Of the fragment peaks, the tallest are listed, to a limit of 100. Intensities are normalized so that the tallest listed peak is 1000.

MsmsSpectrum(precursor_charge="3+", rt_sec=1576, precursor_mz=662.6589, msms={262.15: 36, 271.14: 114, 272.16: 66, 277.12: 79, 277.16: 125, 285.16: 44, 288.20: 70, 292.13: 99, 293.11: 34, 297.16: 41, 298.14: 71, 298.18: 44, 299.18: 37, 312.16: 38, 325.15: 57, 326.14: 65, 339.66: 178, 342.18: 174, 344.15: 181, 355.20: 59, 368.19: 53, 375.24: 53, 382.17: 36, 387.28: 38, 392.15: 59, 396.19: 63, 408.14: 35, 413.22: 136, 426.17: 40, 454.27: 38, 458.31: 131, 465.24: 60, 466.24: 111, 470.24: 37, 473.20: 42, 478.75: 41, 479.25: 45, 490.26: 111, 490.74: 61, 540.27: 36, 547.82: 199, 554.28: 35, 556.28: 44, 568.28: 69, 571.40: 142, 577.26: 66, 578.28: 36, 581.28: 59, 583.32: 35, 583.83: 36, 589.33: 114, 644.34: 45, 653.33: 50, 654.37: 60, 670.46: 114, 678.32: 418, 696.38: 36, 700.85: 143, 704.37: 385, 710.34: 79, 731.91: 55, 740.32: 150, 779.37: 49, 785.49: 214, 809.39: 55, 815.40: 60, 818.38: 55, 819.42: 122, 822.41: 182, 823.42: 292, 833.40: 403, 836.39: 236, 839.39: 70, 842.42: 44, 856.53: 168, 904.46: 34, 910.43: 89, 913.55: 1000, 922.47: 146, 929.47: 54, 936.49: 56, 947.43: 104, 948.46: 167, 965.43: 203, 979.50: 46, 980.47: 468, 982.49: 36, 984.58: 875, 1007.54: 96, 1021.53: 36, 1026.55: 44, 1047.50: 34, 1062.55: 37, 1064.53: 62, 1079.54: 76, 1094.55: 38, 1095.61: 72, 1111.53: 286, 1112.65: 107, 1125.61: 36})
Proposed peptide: YLYQPGSLVEGTPDQYR
Est. probability: 99%
Next best: none found
Formula: C90H132N22O29 | Monoisotopic mass: 1984.9531 Da | Precursor mass error: +0.9 ppm | Bond coverage: 9 of 16 | Neutral mass: 1984.955 Da
Fragment matches: 277.16 -> b2 | 339.66 -> y5++ | 466.24 -> y3 | 568.28 -> b4 | 678.32 -> y5 | 700.85 -> y13-H2O++ | 779.37 -> y6 | 809.39 -> b7 | 818.38 -> y7-H2O | 836.39 -> y7 | 904.46 -> b8-H2O | 922.47 -> b8 | 947.43 -> y8-H2O | 965.43 -> y8 | 1021.53 -> b9
Apparently also in the isolation window: AAAQAGADVIAVIR/2 at m/z 663.38, with 288.20 -> y2 | 342.18 -> b4 | 387.28 -> y3 | 413.22 -> b5 | 458.31 -> y4 | 470.24 -> b6 | 571.40 -> y5 | 670.46 -> y6 | 785.49 -> y7 | 913.55 -> y9 | 984.58 -> y10 | 1112.65 -> y11

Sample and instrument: The sample is from Myxococcus xanthus DK 1622. Recorded for this sample: strain: DK1622 background; material: cells. For digestion, trypsin was used. The measurements used Orbitrap Exploris 480 as the mass spectrometer and HCD for fragmentation.